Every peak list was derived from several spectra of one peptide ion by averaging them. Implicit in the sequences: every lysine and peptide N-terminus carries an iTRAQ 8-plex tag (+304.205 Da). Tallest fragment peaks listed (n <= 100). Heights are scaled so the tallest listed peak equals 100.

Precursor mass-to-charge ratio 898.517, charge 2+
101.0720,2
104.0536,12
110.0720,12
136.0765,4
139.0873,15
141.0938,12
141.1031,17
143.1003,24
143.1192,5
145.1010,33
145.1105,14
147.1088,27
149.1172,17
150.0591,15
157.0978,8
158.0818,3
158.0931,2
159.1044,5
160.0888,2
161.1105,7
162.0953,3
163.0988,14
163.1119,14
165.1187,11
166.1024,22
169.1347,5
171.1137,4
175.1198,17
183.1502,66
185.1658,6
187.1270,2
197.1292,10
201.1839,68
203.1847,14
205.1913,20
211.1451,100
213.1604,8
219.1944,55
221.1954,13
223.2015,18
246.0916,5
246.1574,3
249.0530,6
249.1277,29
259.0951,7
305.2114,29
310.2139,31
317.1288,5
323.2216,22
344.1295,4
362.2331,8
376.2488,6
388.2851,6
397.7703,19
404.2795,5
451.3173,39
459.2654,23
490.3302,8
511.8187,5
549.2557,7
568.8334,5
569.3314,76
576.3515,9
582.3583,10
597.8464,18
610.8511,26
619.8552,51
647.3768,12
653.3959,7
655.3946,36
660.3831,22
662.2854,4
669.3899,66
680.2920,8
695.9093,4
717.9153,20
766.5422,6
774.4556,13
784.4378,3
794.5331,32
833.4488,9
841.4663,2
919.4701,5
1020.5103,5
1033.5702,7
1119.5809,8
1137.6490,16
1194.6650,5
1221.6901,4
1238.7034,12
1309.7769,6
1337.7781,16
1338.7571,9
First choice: GKPMDTVPLVM (99%)
Mods: only the fixed ones
Elemental formula: C66[13C]14H138N18[15N]2O21S2
Calculated mass: 1795.0197 Da
Explained intensity: 34%
Protein: L-arabinose-binding periplasmic protein (araF, P02924)
Order not shown by the fragments: P3-D5
Labelled peaks: {"y1": 150.0591, "y2": 249.1277, "y4": 459.2654, "b1": 362.2331, "b2": 794.5331, "b5": 1137.6490, "b5²⁺": 569.3314, "b6": 1238.7034, "b6²⁺": 619.8552, "b7": 1337.7781, "b7²⁺": 669.3899, "b8²⁺": 717.9153, "b9²⁺": 774.4556, "b6-NH3": 1221.6901, "b6-H2O²⁺": 610.8511, "b7-H2O²⁺": 660.3831, "a2": 766.5422, "a7": 1309.7769, "int(VPL)": 310.2139, "int(PMD)": 344.1295, "imm(M)": 104.0536, "cleaved tag": 305.2114}

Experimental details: The sample under study is from Escherichia coli. Fragmentation used: HCD.